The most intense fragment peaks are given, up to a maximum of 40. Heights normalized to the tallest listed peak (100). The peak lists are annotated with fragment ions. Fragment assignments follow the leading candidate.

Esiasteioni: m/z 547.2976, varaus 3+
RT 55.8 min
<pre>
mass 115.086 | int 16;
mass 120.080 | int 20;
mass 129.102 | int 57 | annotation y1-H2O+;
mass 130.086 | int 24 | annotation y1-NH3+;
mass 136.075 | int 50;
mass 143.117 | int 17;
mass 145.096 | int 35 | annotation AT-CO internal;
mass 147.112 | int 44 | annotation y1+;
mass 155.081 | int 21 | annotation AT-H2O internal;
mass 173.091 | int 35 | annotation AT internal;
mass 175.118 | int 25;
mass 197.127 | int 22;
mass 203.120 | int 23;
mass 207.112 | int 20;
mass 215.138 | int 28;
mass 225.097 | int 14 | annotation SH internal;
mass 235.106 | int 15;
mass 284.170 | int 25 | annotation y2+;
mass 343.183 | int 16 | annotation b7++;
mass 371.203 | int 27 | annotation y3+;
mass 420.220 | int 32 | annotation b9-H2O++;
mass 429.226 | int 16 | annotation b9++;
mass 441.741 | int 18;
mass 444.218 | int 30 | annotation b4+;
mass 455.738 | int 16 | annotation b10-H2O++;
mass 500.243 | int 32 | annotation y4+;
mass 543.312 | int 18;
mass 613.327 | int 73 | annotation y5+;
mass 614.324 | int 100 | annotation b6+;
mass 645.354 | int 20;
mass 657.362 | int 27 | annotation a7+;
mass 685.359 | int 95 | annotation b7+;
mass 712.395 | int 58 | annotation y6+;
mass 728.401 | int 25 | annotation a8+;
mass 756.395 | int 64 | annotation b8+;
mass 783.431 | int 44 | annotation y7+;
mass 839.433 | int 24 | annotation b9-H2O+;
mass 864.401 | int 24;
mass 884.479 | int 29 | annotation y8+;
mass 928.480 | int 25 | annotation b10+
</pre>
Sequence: RASELGAATAVIESHK
How sure: 0.99
Not ruled out: none close
PTMs: none
Formula: C69H118N22O24
Monoisotopic mass: 1638.8689 Da
Precursor mass error: +1.2 ppm
Matched intensity: 76%
Bond coverage: 11 of 15
From protein: Glutathione reductase (GSR, A0A671XW88)
Taxon: Sparus aurata
Neutral mass: 1638.871 Da
Order taken from the database: R1-E4, L5-G6

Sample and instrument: The sample was obtained from Sparus aurata. Sample conditions: material: skin mucus; treatment: hypoxia. The protease here was trypsin. Instrument = Q Exactive.